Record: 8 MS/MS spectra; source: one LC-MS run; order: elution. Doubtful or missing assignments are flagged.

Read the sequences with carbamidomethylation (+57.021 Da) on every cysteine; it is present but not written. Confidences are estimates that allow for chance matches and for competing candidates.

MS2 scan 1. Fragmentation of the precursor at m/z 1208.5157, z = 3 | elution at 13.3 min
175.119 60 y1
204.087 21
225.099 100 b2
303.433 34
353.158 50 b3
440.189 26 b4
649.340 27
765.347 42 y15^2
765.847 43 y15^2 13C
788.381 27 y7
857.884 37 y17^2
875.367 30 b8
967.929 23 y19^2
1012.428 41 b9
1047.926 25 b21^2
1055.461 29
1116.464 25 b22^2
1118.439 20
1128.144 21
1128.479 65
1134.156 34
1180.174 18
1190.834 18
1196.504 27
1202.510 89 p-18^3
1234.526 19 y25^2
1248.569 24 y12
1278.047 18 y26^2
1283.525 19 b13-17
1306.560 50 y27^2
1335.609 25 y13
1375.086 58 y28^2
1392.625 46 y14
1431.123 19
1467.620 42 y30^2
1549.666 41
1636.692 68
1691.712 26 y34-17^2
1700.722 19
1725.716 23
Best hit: SHQSSYGQHGSGSSQSSGYGQHGSSSGQTSGFGQHR
Match confidence: 90%
Formula: C145H211N53O58 | Error: +1.7 ppm | Bond coverage: 16 of 35 | Measured neutral mass: 3622.525 Da

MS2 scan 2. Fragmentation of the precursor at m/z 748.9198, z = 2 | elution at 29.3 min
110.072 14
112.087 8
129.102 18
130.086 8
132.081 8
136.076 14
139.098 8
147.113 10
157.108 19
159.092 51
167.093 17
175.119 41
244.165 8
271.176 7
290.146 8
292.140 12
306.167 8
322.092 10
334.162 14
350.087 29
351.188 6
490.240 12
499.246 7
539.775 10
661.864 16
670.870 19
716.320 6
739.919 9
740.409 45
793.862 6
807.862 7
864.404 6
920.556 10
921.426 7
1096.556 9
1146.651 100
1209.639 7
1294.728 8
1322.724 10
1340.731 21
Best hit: no reliable match
Measured neutral mass: 1495.825 Da

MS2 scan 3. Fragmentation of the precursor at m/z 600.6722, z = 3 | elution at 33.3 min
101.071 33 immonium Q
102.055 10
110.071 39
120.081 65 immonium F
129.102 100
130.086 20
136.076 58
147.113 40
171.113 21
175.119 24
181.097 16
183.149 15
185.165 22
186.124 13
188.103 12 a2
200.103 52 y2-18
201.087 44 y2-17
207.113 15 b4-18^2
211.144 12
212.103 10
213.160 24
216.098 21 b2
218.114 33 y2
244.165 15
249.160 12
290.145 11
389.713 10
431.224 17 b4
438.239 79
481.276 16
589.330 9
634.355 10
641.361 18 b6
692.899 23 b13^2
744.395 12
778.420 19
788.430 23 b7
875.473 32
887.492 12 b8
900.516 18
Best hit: NTKSPLFVGKVVNPTQA
Match confidence: 90%
Formula: C81H134N22O24 | Error: +0.4 ppm | Bond coverage: 7 of 16 | Measured neutral mass: 1798.995 Da

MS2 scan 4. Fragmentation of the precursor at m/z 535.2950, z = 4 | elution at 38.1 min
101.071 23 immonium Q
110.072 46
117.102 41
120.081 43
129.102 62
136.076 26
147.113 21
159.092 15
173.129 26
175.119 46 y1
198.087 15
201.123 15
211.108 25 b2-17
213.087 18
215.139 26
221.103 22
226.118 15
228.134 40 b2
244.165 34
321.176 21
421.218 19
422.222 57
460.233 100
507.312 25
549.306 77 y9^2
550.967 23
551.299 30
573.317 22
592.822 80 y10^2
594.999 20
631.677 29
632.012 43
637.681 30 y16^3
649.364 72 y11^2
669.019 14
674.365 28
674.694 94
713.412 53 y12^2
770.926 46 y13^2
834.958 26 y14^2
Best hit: VQELQDKLSPLAQELRDR
Match confidence: 90%
Formula: C91H156N28O31 | Error: +0.8 ppm | Bond coverage: 8 of 17 | Measured neutral mass: 2137.151 Da

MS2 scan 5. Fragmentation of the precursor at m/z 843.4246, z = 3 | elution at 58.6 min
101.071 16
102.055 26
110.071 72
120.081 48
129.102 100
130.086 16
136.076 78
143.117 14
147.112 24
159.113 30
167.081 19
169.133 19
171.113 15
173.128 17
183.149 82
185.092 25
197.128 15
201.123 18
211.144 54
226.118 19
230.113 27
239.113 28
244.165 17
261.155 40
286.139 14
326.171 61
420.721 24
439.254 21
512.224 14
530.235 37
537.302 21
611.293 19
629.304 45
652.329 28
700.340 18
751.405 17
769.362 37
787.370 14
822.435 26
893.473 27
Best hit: none found
Measured neutral mass: 2527.252 Da

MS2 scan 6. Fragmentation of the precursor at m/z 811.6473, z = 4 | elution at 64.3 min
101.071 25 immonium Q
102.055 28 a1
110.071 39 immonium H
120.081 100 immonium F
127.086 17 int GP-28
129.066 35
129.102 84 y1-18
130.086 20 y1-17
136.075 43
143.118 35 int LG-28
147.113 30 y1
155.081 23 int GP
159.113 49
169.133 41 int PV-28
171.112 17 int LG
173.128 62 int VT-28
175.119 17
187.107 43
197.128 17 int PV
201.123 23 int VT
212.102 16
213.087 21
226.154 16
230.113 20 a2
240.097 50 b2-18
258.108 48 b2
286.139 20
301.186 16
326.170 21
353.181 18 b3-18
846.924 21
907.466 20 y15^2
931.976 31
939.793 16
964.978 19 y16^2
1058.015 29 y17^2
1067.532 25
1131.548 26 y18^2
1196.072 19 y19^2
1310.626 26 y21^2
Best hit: EQLGPVTQEFWDNLEKETASLRQEMHK
Match confidence: 90%
Formula: C141H219N39O47S | Error: -2.0 ppm | Bond coverage: 8 of 26 | Measured neutral mass: 3242.560 Da

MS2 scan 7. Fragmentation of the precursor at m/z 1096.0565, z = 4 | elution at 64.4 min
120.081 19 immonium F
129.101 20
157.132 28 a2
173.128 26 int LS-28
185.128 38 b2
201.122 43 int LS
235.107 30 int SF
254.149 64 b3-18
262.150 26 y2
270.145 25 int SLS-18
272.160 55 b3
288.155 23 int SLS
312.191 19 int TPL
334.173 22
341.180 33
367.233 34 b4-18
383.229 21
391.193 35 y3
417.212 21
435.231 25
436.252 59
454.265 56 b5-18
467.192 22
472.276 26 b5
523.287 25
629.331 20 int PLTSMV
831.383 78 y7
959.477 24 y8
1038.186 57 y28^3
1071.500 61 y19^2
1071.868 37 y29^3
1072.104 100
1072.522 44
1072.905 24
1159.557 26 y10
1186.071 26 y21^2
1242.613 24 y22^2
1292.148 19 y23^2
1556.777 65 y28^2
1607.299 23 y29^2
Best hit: ALSLSLSYSFVTPLTSMVITKPEGQEQSQVAEKPVEDESR
Match confidence: 90%
Formula: C191H310N48O67S | Error: -1.8 ppm | Bond coverage: 14 of 39 | Measured neutral mass: 4380.197 Da

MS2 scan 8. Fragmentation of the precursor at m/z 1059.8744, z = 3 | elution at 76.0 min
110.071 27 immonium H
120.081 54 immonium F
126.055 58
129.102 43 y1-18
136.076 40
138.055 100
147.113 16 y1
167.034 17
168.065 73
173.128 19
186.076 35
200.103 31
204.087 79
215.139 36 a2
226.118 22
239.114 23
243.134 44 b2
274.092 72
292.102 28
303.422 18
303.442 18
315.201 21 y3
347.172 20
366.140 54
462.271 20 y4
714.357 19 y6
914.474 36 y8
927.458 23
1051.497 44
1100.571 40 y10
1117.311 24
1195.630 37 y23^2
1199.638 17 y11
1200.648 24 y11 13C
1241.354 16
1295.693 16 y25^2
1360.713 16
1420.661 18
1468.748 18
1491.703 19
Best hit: LESEETVVLEAHGGQGTIQVSVTVHDFPAK
Match confidence: 90%
Formula: C139H221N37O48 | Error: +0.8 ppm | Bond coverage: 10 of 29 | Measured neutral mass: 3176.601 Da

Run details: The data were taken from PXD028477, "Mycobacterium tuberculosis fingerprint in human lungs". Organisms in this study: Homo sapiens and Mycobacterium tuberculosis H37Rv. Recorded for this sample: material: exhaled breath condensate; extract: total protein, trypsin digest. The proteins were cleaved with trypsin. Acquisition instrument: Q Exactive HF-X.